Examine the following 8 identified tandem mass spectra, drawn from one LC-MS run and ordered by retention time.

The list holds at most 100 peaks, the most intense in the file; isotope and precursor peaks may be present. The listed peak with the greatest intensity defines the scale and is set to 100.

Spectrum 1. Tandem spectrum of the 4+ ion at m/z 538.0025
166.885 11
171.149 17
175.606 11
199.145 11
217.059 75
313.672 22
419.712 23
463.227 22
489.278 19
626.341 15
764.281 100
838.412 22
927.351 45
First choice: RGMC[Carbamidomethyl]GSDYVVVSPDHGGVTR (confidence 0.90)
Mods: carbamidomethylation on C4
Intensity explained: 75%
Neutral mass: 2147.981 Da
Residues the ladder does not order: R1-D7, P13-D14, G16-R20
Peak annotations: 489.278 [y5], 626.341 [y6], 313.672 [y6^2], 838.412 [y8], 419.712 [y8^2], 463.227 [y9^2], 764.281 [b7], 927.351 [b8], 171.149 [int(VV-CO)], 199.145 [int(VV)]

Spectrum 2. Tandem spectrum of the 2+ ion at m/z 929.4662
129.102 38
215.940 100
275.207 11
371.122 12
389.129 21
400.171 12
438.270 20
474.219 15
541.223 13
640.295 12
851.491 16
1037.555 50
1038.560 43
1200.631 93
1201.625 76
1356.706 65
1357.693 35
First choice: SEDGLGVYGEGSGVIYKK (confidence 0.90)
Mods: none
Intensity explained: 74%
Neutral mass: 1856.918 Da
Residues the ladder does not order: S1-G4, G6-V7, G9-E10, G11-I15
Peak annotations: 275.207 [y2], 438.270 [y3], 851.491 [y8], 1037.555 [y10], 1200.631 [y11], 1356.706 [y13], 389.129 [b4], 129.102 [y1-H2O], 371.122 [b4-H2O], 541.223 [b6-H2O], 640.295 [b7-H2O], 1038.560 [y10 13C], 1201.625 [y11 13C]

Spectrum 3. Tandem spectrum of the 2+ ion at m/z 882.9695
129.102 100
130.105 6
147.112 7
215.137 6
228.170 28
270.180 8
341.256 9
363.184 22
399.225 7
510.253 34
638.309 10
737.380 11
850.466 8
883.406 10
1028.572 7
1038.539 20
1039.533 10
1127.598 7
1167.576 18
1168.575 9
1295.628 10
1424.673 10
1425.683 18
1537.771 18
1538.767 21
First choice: VKLEQESTLVQFSEK (confidence 0.99)
Mods: none
Intensity explained: 86%
Neutral mass: 1763.924 Da
Residues the ladder does not order: V1-K2, S7-T8, S13-E14
Peak annotations: 147.112 [y1], 363.184 [y3], 510.253 [y4], 638.309 [y5], 737.380 [y6], 850.466 [y7], 1038.539 [y9], 1167.576 [y10], 1295.628 [y11], 1424.673 [y12], 1537.771 [y13], 228.170 [b2], 341.256 [b3], 1028.572 [b9], 129.102 [y1-H2O], 215.137 [int(TL)], 130.105 [y1-H2O 13C], 1168.575 [y10 13C], 1538.767 [y13 13C]

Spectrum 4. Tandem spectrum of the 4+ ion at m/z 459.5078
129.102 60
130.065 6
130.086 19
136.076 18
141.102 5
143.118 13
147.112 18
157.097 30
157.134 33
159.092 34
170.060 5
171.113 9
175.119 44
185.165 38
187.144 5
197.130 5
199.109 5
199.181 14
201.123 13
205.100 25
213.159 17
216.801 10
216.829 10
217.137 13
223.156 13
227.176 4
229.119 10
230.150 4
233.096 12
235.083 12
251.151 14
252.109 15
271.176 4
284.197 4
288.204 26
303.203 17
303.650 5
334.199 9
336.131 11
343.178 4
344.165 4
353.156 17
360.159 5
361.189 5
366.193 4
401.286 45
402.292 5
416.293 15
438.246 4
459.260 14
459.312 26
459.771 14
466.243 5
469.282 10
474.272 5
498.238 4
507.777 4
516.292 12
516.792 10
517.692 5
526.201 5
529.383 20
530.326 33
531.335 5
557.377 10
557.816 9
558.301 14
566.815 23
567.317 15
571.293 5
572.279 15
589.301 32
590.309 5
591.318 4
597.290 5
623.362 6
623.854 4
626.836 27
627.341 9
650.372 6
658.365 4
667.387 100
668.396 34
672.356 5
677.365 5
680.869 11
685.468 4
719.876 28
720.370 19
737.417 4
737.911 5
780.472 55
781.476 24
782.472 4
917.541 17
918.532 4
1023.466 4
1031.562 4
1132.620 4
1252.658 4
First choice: IVAIWAEDDRHLIGVK (confidence 0.95)
Mods: none
Intensity explained: 20%
Neutral mass: 1834.002 Da
Residues the ladder does not order: I1-V2, A6-D8, D9-I13, G14-V15
Peak annotations: 147.112 [y1], 303.203 [y3], 469.282 [y8^2], 1252.658 [y11], 626.836 [y11^2], 719.876 [y12^2], 213.159 [b2], 284.197 [b3], 129.102 [y1-H2O], 130.086 [y1-NH3], 185.165 [a2], 159.092 [W immonium], 627.341 [y11^2 13C]
Looks chimeric with: KTMLDLTNHIHELLR/4 at m/z 459.26, with 175.119 [y1], 230.150 [b2], 288.204 [y2], 361.189 [b3], 401.286 [y3], 474.272 [b4], 530.326 [y4], 589.301 [b5], 667.387 [y5], 780.472 [y6], 1132.620 [y9]

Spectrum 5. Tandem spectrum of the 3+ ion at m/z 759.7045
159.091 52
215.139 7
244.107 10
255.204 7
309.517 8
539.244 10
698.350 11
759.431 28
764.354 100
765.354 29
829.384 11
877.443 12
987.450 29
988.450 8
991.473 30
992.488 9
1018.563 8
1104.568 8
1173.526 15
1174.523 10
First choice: KGTGPGAEMTGWLNLPQNYDK (confidence 0.90)
Mods: none
Intensity explained: 83%
Neutral mass: 2276.092 Da
Residues the ladder does not order: K1-E8, T10-G11, P16-Q17, N18-K21
Peak annotations: 539.244 [y4], 764.354 [y6], 877.443 [y7], 991.473 [y8], 1104.568 [y9], 698.350 [b8], 829.384 [b9], 987.450 [b11], 1173.526 [b12], 244.107 [int(GW)], 159.091 [W immonium], 765.354 [y6 13C], 988.450 [b11 13C], 1174.523 [b12 13C]

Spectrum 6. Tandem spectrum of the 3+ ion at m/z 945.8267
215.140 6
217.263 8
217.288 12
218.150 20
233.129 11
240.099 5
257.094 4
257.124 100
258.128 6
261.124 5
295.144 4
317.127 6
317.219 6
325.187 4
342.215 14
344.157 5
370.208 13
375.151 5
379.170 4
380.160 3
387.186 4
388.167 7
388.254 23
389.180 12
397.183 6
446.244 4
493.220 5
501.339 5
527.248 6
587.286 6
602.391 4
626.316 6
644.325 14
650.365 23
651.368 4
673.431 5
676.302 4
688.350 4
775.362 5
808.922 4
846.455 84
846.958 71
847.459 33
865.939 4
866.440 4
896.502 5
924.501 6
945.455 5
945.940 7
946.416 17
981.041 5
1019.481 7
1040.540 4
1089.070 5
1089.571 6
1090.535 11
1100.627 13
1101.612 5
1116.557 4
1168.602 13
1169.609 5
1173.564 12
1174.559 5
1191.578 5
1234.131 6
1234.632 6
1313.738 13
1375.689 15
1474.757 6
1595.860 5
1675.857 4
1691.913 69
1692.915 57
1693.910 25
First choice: GQAIMSASELGVPGSHNVENALATIAVAK (confidence 0.99)
Mods: none
Intensity explained: 65%
Neutral mass: 2834.458 Da
Residues the ladder does not order: G1-A3, M5-A7, S8-E9, G11-V12, P13-H16, N17-V18, E19-L22, A28-K29
Peak annotations: 218.150 [y2], 317.219 [y3], 388.254 [y4], 501.339 [y5], 602.391 [y6], 673.431 [y7], 1100.627 [y11], 1313.738 [y13], 1691.913 [y17], 846.455 [y17^2], 924.501 [y19^2], 981.041 [y20^2], 1089.070 [y22^2], 257.124 [b3], 370.208 [b4], 240.099 [b3-NH3], 342.215 [a4], 215.140 [int(TI)], 375.151 [int(SASE)], 379.170 [int(PGSH)], 387.186 [int(SELG)], 258.128 [b3 13C], 846.958 [y17^2 13C], 847.459 [y17^2 13C2], 1089.571 [y22^2 13C], 1692.915 [y17 13C], 1693.910 [y17 13C2]

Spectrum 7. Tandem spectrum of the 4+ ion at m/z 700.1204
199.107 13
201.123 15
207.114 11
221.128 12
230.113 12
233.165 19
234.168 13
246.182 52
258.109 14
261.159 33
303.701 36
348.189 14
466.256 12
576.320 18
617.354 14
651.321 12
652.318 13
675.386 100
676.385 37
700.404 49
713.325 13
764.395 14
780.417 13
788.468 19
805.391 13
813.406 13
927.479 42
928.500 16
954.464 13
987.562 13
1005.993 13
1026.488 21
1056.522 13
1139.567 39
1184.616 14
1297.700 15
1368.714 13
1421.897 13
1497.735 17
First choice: AKATGFVIPTWQEALQEFYKQDVK (confidence 0.99)
Mods: none
Intensity explained: 52%
Neutral mass: 2796.452 Da
Residues the ladder does not order: A1-F6, P9-W11, K20-D22, V23-K24
Peak annotations: 246.182 [y2], 617.354 [y5], 780.417 [y6], 927.479 [y7], 1056.522 [y8], 1184.616 [y9], 1297.700 [y10], 1368.714 [y11], 1497.735 [y12], 813.406 [y13^2], 576.320 [b6], 675.386 [b7], 788.468 [b8], 199.107 [int(PT)], 230.113 [int(ATG)], 258.109 [int(QE)], 713.325 [int(PTWQEA)], 676.385 [b7 13C]

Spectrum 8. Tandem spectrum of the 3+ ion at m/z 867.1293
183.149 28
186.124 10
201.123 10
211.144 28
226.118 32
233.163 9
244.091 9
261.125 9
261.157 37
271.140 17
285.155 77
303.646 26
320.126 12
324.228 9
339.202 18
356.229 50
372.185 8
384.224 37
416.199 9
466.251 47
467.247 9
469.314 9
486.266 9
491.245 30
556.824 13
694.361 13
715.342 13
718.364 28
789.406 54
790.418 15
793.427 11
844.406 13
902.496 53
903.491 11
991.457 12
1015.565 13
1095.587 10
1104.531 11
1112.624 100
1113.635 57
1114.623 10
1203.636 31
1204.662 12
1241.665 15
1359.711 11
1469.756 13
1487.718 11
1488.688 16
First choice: LGNVLFGDWKDIEPLLANLTENK (confidence 0.99)
Mods: none
Intensity explained: 64%
Neutral mass: 2598.366 Da
Residues the ladder does not order: L1-N3, L5-K10, D11-I12, N18-L19, T20-E21, N22-K23
Peak annotations: 261.157 [y2], 491.245 [y4], 718.364 [y6], 789.406 [y7], 902.496 [y8], 1015.565 [y9], 1112.624 [y10], 556.824 [y10^2], 1241.665 [y11], 1469.756 [y13], 285.155 [b3], 384.224 [b4], 1487.718 [b13], 372.185 [y3-H2O], 1095.587 [y10-NH3], 356.229 [a4], 183.149 [int(PL-CO)], 211.144 [int(PL)], 244.091 [int(EN)], 271.140 [int(GNV)], 324.228 [int(PLL)], 1113.635 [y10 13C]

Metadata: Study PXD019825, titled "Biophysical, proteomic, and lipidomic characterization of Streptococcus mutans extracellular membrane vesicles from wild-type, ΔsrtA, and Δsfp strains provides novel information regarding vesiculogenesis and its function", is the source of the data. Species of origin: Streptococcus mutans serotype C. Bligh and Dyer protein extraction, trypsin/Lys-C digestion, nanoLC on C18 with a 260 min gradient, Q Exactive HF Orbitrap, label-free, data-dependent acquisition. The sample: material: cytoplasmic membrane; medium: Terleckyj defined medium; genotype: srtA deletion. Protein digestion was performed with trypsin. The instrument was Q Exactive HF.